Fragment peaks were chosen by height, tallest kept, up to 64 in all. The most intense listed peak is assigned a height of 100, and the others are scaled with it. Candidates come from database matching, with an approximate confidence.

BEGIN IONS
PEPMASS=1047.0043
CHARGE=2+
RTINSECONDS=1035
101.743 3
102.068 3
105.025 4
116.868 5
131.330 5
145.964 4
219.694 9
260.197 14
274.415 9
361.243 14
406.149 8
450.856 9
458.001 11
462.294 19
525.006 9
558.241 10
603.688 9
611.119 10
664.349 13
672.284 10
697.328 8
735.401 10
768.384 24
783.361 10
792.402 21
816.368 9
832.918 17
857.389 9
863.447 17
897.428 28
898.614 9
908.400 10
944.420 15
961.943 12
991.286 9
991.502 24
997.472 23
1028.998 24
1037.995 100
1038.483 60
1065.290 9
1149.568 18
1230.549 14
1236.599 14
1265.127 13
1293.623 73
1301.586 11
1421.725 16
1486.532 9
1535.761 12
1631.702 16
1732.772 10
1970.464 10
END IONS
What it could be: {"VAEEENKGSGTGAAGASDTTIK": "99%"}
Molecular formula: C84H141N25O37
Precursor error: +1.0 ppm
Share of listed intensity explained: 77%
Residues the ladder does not order: G10-T11, G12-A13, S17-D18, I21-K22
Matched peaks: 1037.995 -> precursor-H2O++; 1293.623 -> y15+; 1038.483 -> precursor-NH3++; 897.428 -> y19++; 991.502 -> y11+; 768.384 -> y17++; 997.472 -> y21++; 792.402 -> y8+; 462.294 -> y4+; 1149.568 -> y13+; 832.918 -> y18++; 863.447 -> y9+; 1421.725 -> y16+; 1631.702 -> b18+; 944.420 -> b9+; 260.197 -> y2+; 361.243 -> y3+; 1230.549 -> b13+; 1236.599 -> y14+; 664.349 -> y6+; 1535.761 -> y17+; 961.943 -> y20++; 1301.586 -> b14+; 783.361 -> b7-NH3+; 908.400 -> b20-H2O++; 558.241 -> b5+; 735.401 -> y7+; 1732.772 -> b19+; 672.284 -> b6+; 816.368 -> b18++; 857.389 -> b8+

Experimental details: Sample details: run type: standard. Fragmentation type: HCD. Origin: chemical peptide synthesis.